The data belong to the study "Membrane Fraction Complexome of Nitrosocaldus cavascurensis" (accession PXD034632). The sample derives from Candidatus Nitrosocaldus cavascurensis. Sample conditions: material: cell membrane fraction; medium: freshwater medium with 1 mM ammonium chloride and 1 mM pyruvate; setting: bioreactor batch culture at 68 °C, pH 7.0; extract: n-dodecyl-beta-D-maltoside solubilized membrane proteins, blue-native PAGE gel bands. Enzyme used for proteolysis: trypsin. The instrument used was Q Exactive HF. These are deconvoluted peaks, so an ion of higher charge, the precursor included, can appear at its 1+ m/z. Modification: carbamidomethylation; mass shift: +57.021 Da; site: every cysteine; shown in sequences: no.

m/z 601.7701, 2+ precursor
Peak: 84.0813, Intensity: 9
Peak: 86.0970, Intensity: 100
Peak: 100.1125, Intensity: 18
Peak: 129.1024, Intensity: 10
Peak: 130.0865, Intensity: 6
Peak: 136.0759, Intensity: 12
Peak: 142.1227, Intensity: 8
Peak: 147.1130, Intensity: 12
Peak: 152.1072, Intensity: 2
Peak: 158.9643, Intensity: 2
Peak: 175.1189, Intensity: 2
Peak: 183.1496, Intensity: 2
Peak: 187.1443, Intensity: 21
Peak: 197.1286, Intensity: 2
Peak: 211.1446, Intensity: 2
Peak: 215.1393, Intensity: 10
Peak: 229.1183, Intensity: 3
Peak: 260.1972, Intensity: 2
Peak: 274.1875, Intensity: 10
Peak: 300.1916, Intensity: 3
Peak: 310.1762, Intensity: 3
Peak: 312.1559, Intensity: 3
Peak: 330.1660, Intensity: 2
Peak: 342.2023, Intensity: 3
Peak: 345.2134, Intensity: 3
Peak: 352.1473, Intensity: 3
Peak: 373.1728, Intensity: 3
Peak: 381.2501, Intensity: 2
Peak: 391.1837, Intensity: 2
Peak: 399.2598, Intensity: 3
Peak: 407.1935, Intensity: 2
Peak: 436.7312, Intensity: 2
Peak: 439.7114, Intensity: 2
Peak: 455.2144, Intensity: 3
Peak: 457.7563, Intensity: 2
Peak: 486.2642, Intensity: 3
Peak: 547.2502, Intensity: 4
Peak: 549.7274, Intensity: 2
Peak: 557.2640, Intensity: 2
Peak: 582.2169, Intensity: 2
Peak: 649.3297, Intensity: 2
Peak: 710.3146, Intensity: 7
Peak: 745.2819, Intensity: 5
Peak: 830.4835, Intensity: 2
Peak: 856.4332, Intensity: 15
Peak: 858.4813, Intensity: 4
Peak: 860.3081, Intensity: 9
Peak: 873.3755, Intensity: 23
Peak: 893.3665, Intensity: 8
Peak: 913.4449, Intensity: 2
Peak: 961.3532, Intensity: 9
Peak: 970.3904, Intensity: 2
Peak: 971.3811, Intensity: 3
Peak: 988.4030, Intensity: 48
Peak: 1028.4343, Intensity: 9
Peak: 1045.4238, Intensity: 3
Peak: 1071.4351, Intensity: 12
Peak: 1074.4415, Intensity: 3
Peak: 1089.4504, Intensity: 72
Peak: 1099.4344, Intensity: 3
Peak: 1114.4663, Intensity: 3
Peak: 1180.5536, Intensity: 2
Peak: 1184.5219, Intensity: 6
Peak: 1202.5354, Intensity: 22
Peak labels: none
Possible sequences: unknown
Measured neutral mass: 1201.526 Da